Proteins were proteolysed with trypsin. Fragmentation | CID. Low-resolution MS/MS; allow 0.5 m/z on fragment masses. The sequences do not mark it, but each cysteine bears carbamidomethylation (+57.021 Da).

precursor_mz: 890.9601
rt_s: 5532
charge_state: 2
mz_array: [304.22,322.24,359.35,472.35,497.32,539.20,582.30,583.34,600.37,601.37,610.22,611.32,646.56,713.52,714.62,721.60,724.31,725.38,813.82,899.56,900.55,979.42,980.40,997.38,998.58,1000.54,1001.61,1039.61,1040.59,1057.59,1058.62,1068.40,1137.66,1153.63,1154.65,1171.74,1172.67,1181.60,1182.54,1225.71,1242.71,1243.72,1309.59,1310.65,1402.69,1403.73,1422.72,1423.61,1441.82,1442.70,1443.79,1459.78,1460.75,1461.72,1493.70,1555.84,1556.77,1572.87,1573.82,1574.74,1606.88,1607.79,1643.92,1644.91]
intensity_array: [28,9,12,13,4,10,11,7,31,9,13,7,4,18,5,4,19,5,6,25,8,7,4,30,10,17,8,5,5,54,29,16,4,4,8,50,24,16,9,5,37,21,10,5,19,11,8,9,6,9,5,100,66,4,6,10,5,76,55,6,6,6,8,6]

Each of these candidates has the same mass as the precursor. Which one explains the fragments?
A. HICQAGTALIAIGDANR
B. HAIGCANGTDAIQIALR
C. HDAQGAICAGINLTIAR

Chosen: B (HAIGCANGTDAIQIALR). Ion types: b and y; matched: 6 for A, 24 for B and 5 for C.

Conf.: 0.99
Marked peaks: 304.22 is b3-H2O, 322.24 is b3, 359.35 is y3, 472.35 is y4, 539.20 is b5, 582.30 is a6 or y5-H2O, 600.37 is y5, 601.37 is y5 13C, 610.22 is b6, 611.32 is b6 13C, 713.52 is y6, 714.62 is y6 13C, 724.31 is b7, 725.38 is b7 13C, 899.56 is y8, 900.55 is y8 13C, 979.42 is b10-H2O, 997.38 is b10, 1000.54 is y9, 1001.61 is y9 13C, 1039.61 is y10-H2O, 1040.59 is y10-NH3, 1057.59 is y10, 1058.62 is y10 13C, 1068.40 is b11, 1154.65 is y11-NH3, 1171.74 is y11, 1172.67 is y11 13C, 1181.60 is b12, 1182.54 is b12 13C, 1225.71 is y12-NH3, 1242.71 is y12, 1243.72 is y12 13C, 1309.59 is b13, 1310.65 is b13 13C, 1402.69 is y13, 1403.73 is y13 13C, 1422.72 is b14, 1441.82 is y14-H2O, 1442.70 is y14-NH3, 1443.79 is y14-NH3 13C, 1459.78 is y14, 1460.75 is y14 13C, 1493.70 is b15, 1555.84 is y15-NH3, 1556.77 is y15-NH3 13C, 1572.87 is y15, 1573.82 is y15 13C, 1606.88 is b16, 1607.79 is b16 13C, 1643.92 is y16, 1644.91 is y16 13C